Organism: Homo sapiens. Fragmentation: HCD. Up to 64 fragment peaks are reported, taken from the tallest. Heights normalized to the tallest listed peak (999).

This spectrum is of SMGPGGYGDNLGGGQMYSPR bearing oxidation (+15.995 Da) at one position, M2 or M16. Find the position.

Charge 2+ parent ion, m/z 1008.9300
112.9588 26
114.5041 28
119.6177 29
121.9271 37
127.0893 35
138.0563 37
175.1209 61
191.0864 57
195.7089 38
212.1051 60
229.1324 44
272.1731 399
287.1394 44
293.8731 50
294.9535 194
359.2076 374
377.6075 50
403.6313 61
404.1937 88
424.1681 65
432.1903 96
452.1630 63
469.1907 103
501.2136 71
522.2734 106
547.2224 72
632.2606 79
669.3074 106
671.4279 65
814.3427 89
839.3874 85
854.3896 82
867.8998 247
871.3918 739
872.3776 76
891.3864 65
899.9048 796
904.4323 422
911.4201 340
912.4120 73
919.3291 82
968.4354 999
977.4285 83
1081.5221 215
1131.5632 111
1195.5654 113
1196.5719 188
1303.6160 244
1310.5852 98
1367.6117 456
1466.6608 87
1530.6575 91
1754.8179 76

Localization to M16 is in line with y17^2+ at 871.3918, y18^2+ at 899.9048 and y9 at 968.4354; localization to M2 is not. Answer: M16 (SMGPGGYGDNLGGGQM[Oxidation]YSPR).

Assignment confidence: very high, 99%
Assigned peaks: y9 at 968.44, y18^2+ at 899.90, y17^2+ at 871.39, y13 at 1367.61, y9-CH4SO at 904.43, y2 at 272.17, y3 at 359.21, y8 at 911.42, y18-CH4SO^2+ at 867.90, y13-CH4SO at 1303.62, y10 at 1081.52, y11 at 1195.57, y11-CH4SO at 1131.56, y5 at 669.31, y4 at 522.27, b6-H2O at 469.19, y12 at 1310.59, int PGGYG at 432.19, y16-NH3^2+ at 814.34, y17-CH4SO^2+ at 839.39, b10-NH3 at 919.33, y7 at 854.39, b7-H2O at 632.26, int PGGYGD at 547.22, y18-NH3^2+ at 891.39, y1 at 175.12, int GPG at 212.11, a2 at 191.09